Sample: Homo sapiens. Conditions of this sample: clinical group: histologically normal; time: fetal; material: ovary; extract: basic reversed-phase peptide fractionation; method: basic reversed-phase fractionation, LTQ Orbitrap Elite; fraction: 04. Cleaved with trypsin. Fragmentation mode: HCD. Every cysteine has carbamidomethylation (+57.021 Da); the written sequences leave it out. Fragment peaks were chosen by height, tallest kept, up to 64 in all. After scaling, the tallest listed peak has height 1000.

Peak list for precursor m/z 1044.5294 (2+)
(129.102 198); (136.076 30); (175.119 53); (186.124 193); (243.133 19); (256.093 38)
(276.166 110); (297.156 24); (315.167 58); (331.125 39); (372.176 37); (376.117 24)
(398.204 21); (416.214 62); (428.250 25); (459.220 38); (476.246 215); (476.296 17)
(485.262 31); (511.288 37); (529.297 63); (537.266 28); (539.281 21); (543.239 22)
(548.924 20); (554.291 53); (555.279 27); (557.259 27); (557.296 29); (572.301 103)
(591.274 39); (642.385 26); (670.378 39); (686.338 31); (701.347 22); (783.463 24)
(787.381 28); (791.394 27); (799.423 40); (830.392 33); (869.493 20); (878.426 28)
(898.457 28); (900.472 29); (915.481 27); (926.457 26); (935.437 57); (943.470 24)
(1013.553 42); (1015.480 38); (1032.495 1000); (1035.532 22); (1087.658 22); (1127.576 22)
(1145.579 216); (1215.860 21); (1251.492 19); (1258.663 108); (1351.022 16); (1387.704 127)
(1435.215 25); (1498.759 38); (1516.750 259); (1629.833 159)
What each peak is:
* 175.119 = y1 +R
* 276.166 = y2 +T
* 476.246 = y4 +AE
* 591.274 = y5 +D
* 791.394 = y7 +SI
* 878.426 = y8 +S
* 935.437 = y9 +G
* 1032.495 = y10 +P
* 1145.579 = y11 +L
* 1258.663 = y12 +L
* 1387.704 = y13 +E
* 1516.750 = y14 +E
* 1629.833 = y15 +I
* 331.125 = b3 +[Carbamyl]-TEG
* 459.220 = b4 +K
* 572.301 = b5 +I
* 701.347 = b6 +E
* 830.392 = b7 +E
* 943.470 = b8 +L
* 1127.576 = y11-H2O
* 256.093 = b2-H2O
* 554.291 = b5-H2O
* 555.279 = b5-NH3
* 915.481 = a8
* 186.124 = int(GK)
* 243.133 = int(IE)
* 297.156 = int(EGK-H2O)
* 315.167 = int(EGK)
* 372.176 = int(IEE)
* 428.250 = int(EGKI)
* 485.262 = int(IEEL)
* 557.259 = int(PGSSID)
Best candidate: [Carbamyl]-TEGKIEELLPGSSIDAETR (99%)
Formula: C87H146N24O35 | Calculated monoisotopic mass: 2087.0382 Da | From protein: Serpin B9 (SERPINB9, P50453) | Protein positions: 140-158 | Organism: Homo sapiens | Order not fixed by the main ion series: T1-G3, S13-I14, A16-E17